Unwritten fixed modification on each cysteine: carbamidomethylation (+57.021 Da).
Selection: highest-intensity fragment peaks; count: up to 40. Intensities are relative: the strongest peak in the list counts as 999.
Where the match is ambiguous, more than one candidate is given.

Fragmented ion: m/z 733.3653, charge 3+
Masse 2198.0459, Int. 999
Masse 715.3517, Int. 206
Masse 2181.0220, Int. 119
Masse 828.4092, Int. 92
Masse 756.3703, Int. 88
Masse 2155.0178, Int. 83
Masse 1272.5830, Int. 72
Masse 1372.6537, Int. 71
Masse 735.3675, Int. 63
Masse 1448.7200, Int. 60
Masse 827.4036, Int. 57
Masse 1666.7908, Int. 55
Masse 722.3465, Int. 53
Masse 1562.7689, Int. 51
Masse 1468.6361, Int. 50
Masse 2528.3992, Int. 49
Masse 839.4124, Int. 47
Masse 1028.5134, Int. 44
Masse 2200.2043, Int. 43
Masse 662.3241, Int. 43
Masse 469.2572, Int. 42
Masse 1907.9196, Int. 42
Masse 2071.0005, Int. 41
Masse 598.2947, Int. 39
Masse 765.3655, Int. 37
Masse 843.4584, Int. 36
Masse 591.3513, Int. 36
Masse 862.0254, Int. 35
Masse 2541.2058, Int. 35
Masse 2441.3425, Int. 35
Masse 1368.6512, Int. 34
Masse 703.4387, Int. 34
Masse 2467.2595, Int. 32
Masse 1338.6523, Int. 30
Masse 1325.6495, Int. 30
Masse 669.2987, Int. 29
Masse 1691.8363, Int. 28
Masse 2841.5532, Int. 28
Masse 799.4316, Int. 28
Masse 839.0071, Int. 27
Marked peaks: 469.26 = y3+, 598.29 = y4+, 756.37 = y6+, 827.40 = y7+, 1562.77 = y14+, 735.37 = b7+, 1272.58 = b12+, 2198.05 = parent+
Best candidate: AGYTDKVVIGMDVAASEFFR plus a sodium ion in place of a proton (+21.982 Da), site not determined, 0.40

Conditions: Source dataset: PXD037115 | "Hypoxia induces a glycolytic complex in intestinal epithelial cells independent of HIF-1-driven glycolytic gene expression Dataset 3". Species of origin: Homo sapiens. Recorded for this sample: strain: Caco-2; material: cells. The peptides result from digestion with trypsin. Tandem mass spectra were obtained on Q Exactive. Multiply charged fragments may be listed at their singly charged m/z, since the data were charge-deconvoluted.